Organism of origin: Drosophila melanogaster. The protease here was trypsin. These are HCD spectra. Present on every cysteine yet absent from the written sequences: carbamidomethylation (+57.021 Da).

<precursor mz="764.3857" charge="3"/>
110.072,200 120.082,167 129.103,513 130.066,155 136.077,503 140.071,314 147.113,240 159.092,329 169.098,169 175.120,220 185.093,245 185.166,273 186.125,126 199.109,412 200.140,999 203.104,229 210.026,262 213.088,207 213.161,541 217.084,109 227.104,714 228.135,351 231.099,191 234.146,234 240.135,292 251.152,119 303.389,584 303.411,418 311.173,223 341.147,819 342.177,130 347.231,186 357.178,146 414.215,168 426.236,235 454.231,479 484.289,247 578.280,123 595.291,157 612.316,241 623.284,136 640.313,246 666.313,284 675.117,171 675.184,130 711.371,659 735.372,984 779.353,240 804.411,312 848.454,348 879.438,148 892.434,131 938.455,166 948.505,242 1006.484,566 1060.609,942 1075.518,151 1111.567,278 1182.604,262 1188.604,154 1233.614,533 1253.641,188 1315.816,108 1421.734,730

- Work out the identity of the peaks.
  147.11 y1, 234.15 y2, 347.23 y3, 484.29 y4, 948.51 y8, 1111.57 y9, 1182.60 y10, 1253.64 y11, 1421.73 y13, 711.37 y13^2, 804.41 y14^2, 231.10 b2, 129.10 y1-H2O, 213.09 b2-H2O, 666.31 b6-H2O, 203.10 a2, 240.14 internal-PAA, 311.17 internal-PAAA, 341.15 internal-PEN, 357.18 internal-ENL, 414.22 internal-NLW, 454.23 internal-PENL, 640.31 internal-PENLW, 110.07 immonium H, 136.08 immonium Y, 159.09 immonium W

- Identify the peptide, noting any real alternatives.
  ETPENLWPAAAYNVNHHLSK
Match confidence: firm

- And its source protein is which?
  Beta-lactamase-like protein 2 homolog (CG12375, Q9VLS9), residues 247 to 266.